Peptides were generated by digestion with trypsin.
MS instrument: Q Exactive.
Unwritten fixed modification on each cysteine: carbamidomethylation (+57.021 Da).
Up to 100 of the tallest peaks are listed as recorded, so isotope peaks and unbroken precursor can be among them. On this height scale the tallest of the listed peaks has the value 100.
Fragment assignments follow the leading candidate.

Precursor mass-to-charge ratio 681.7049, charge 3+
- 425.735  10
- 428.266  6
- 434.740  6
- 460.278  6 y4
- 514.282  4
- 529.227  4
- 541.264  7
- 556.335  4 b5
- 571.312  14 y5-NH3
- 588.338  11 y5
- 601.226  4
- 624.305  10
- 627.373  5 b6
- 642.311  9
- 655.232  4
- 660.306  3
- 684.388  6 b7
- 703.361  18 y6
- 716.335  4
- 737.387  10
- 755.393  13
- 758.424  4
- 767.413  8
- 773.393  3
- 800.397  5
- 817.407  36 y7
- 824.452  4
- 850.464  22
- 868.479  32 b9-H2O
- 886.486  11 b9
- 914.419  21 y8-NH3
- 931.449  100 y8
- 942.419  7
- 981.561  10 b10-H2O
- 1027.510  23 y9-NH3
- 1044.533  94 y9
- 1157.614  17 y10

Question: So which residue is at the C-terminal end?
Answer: Lysine (K).

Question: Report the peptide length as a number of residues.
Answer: 19 residues long.

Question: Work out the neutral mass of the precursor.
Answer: 2042.093 Da, found by subtracting 1.00728 from the m/z and multiplying the difference by 3.

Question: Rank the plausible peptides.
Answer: LLLDTAGTTILNNDQEALK (firm)